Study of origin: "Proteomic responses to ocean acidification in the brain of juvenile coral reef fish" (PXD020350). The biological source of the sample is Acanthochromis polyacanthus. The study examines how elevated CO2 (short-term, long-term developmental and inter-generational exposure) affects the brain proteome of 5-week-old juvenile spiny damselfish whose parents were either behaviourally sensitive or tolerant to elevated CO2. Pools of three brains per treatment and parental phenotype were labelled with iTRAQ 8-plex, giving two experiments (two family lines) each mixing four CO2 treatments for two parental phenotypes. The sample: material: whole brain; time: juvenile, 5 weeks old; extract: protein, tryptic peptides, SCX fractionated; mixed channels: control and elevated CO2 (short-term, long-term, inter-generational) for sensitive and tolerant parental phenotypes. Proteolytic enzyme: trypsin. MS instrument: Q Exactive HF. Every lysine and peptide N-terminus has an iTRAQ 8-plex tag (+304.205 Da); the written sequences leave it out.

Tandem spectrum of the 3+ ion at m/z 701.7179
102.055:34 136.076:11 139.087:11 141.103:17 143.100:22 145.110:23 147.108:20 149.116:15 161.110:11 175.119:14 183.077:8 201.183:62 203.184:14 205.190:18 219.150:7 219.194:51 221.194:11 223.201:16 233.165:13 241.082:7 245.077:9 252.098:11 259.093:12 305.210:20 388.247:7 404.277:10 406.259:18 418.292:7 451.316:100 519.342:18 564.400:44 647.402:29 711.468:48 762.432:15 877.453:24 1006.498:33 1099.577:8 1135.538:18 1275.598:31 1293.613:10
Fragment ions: 451.316 (y1+); 564.400 (y2+); 711.468 (y3+); 406.259 (b1+); 519.342 (b2+); 647.402 (b3+); 762.432 (b4+); 877.453 (b5+); 1006.498 (b6+); 1135.538 (b7+); 1293.613 (b9+); 1275.598 (b9-H2O+); 241.082 (int EE-H2O); 245.077 (int DE); 259.093 (int EE); 102.055 (imm. E); 305.210 (whole tag)
Interpretation: TLQDDEEASVFLK
Reliability: 99%
Mods: only the fixed ones; Chemical formula: C79[13C]14H151N21[15N]2O31; Theoretical neutral mass: 2102.1357 Da; Explained intensity: 55%; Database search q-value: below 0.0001; Measured neutral mass: 2102.132 Da